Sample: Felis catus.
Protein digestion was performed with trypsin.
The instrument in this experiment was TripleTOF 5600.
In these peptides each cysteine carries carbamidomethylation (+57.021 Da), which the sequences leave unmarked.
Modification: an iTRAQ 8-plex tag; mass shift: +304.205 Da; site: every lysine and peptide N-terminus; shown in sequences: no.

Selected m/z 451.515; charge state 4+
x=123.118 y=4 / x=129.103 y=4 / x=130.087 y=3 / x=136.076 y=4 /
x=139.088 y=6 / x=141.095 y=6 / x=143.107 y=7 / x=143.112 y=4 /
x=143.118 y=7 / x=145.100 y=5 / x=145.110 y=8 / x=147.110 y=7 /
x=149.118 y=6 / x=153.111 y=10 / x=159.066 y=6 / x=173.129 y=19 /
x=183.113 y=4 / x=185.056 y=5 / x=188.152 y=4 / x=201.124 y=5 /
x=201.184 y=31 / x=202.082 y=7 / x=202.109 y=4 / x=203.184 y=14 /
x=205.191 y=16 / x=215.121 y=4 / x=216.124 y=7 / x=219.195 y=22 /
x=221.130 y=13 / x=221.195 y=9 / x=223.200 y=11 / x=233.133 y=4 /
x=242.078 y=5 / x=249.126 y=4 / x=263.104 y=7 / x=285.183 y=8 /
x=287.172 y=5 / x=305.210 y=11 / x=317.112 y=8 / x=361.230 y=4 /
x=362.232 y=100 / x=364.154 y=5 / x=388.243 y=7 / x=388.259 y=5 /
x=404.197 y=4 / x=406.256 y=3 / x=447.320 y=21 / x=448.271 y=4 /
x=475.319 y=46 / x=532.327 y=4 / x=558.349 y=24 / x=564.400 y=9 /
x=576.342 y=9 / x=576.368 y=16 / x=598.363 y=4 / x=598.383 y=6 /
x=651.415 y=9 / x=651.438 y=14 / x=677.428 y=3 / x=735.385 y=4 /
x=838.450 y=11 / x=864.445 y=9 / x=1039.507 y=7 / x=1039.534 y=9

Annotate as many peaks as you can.
564.400  y2 +IK
651.438  y3 +S
362.232  b1 +G
475.319  b2 +I
576.368  b3 +T
838.450  b5 +FD
1039.534  b8 +SGG
558.349  b3-H2O
447.320  a2
202.082  int(SGG)
305.210  tag ion

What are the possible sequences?
GITFDSGGISIK, 99%

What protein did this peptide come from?
Cytosol aminopeptidase (LAP3, A0ABI7ZES9), residues 301 to 312.

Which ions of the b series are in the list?
b1, b2, b3, b5 and b8.

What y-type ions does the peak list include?
y2 and y3.